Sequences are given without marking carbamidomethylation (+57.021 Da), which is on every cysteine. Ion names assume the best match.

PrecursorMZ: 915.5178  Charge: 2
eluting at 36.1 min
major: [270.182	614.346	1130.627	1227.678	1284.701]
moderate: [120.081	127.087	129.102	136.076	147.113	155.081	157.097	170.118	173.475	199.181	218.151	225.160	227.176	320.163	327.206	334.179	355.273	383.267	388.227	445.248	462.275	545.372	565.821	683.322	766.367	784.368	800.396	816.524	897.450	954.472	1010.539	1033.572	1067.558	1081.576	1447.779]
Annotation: y1 = 147.113, y2 = 218.151, y5 = 545.372, y7 = 816.524, y9 = 1033.572, y10 = 1130.627, y10^2 = 565.821, y11 = 1227.678, y11^2 = 614.346, y12 = 1284.701, y13 = 1447.779, b2 = 157.097, b3 = 270.182, b4 = 383.267, a2 = 129.102, a4 = 355.273, int(GP-28) = 127.087, int(GP) = 155.081, int(LL-28) = 199.181, int(LL) = 227.176, int(LYG) = 334.179, int(PPGCGK[hydroxyisobutyryl]) = 683.322, imm. Y = 136.076
Best hit: GVLLYGPPGCGK[hydroxyisobutyryl]TLIAK
P(correct): 0.90
Calculated mass: 1829.0121 Da
Intensity explained: 71%
Cleavages seen: 11 of 16
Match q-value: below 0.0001
Species: Mus musculus
Measured neutral mass: 1829.021 Da
Residues the ladder does not order: G1-V2, G9-C10, G11-K12, T13-I15

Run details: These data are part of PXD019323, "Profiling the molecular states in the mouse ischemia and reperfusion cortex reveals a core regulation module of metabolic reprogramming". This sample is of Mus musculus origin. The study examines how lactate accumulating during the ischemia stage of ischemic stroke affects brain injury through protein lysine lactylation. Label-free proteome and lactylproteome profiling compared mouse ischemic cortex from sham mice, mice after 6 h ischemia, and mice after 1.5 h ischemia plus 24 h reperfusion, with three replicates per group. Peptides were generated by digestion with trypsin. Instrument: Q Exactive Plus (fragmentation by HCD).